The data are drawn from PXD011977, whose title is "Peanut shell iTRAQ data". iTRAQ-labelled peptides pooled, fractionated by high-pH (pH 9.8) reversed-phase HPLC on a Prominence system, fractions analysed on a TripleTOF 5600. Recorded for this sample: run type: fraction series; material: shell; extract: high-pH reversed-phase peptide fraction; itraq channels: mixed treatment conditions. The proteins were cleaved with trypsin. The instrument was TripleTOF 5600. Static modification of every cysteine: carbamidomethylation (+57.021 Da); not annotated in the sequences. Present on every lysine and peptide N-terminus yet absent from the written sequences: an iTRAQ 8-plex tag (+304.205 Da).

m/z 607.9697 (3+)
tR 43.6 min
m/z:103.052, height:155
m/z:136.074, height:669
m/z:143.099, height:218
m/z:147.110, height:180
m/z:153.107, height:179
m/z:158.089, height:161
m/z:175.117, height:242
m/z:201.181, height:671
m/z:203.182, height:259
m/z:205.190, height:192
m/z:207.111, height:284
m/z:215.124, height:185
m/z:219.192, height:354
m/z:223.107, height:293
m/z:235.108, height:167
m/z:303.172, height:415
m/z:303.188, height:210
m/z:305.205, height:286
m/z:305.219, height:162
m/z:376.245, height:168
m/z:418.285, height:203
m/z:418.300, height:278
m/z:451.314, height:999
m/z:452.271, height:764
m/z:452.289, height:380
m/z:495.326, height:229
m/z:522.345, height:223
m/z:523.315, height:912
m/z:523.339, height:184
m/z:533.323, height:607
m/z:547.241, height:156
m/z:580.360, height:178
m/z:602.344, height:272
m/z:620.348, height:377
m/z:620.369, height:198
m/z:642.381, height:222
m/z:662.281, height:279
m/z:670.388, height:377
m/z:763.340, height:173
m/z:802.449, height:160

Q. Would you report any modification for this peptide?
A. No.

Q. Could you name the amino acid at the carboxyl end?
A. R, that is, arginine.

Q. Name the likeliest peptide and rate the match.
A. FAFIEFTDEDGAR
Estimated probability: 0.99
Also possible: none

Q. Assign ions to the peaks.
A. 158.089 (y1-NH3) | 175.117 (y1) | 303.172 (y3) | 452.289 (b1) | 495.326 (a2) | 523.315 (b2) | 547.241 (y5) | 642.381 (a3) | 662.281 (y6) | 670.388 (b3)

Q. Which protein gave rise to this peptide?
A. RRM domain-containing protein (Ahy_A06g030198, A0A445CVI8), residues 255 to 267 (other genes whose proteins hold it: 2).